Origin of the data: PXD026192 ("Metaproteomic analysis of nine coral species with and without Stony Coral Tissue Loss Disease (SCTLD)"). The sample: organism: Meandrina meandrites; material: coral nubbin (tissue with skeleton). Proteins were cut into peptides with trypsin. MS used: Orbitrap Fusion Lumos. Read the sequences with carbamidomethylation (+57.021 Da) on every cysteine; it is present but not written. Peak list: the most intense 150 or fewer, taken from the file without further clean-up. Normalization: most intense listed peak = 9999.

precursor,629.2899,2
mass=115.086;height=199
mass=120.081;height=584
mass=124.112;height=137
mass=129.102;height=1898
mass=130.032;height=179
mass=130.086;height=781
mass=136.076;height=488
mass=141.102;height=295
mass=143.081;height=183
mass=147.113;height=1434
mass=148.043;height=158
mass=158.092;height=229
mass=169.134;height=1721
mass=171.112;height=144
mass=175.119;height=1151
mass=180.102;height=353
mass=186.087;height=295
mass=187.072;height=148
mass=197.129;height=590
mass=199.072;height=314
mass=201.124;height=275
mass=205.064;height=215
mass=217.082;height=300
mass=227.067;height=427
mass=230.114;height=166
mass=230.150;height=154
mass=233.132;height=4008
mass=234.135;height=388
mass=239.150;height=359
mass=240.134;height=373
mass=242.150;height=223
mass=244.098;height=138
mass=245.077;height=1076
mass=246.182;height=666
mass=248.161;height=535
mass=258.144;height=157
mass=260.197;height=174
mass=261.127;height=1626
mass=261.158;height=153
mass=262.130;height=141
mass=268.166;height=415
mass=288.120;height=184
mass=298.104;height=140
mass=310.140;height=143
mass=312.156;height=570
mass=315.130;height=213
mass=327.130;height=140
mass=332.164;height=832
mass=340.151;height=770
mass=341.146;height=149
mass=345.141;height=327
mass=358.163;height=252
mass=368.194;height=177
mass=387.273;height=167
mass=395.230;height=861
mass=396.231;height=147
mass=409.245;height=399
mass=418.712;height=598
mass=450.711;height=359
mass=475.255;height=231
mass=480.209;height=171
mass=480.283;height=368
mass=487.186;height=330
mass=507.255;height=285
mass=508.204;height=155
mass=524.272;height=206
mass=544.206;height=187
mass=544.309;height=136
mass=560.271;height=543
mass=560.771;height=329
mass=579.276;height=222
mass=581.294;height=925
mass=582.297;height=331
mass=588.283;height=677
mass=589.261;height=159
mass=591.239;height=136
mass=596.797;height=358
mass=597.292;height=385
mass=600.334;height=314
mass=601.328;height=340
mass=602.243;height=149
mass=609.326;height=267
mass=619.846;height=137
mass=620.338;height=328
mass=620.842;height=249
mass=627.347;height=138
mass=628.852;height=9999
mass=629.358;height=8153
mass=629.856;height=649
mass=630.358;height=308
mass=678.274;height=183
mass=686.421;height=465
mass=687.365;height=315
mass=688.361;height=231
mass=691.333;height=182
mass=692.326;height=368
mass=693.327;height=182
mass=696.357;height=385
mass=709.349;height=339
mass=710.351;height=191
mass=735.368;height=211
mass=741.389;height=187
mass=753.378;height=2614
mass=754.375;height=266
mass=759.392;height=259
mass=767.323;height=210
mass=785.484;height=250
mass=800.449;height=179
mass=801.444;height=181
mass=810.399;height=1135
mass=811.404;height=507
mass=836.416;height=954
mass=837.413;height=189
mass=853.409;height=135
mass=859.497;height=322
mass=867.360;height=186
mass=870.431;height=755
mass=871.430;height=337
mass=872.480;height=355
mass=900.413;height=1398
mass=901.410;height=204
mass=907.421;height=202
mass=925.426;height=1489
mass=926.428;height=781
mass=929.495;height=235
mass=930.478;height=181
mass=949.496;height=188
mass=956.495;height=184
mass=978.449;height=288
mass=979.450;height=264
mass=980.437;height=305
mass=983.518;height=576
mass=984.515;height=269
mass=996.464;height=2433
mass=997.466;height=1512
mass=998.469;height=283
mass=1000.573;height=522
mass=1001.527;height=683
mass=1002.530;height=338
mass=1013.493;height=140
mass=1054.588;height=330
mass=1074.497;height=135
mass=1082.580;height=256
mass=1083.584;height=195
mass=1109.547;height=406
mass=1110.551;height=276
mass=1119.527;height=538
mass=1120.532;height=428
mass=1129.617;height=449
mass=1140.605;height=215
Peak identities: {"147.11": "y1 +K", "246.18": "y2 +V", "409.25": "y3 +Y", "480.28": "y4 +A", "609.33": "y5 +E", "696.36": "y6 +S", "753.38": "y7 +G", "900.41": "y8 +M(+15.99)", "450.71": "y8++", "1013.49": "y9 +I", "507.26": "y9++", "245.08": "b2 +ED", "358.16": "b3 +I", "129.10": "y1-H2O", "130.09": "y1-NH3", "735.37": "y7-H2O", "836.42": "y8-CH4SO", "418.71": "y8-CH4SO++", "949.50": "y9-CH4SO", "996.46": "y9-NH3", "475.26": "y9-CH4SO++", "227.07": "b2-H2O", "340.15": "b3-H2O", "487.19": "b4-H2O", "544.21": "b5-H2O", "217.08": "a2", "597.29": "prec-CH4SO++", "288.12": "int. SEA", "345.14": "int. GSEA", "136.08": "imm. Y", "754.38": "y7 M+1", "837.41": "y8-CH4SO M+1", "901.41": "y8 M+1", "997.47": "y9-NH3 M+1", "998.47": "y9-NH3 M+2"}
Candidate peptides: {"EDIM(+15.99)GSEAYVK": "secure, 99%"}
PTMs: oxidation on M4 | Elemental formula: C53H84N12O21S | Calculated mass: 1256.5595 Da | Mass error: +4.6 ppm | Intensity explained: 27% | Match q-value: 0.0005 | Residues whose order the peaks leave open: E1-D2
Probably co-isolated: M(+15.99)LADTQGEFTK [z=2] - y2 248.16, b2 261.13, b3 332.16, y3 395.23, y4 524.27, y5 581.29, y6 709.35, y7 810.40, y8 925.43, y10 1109.55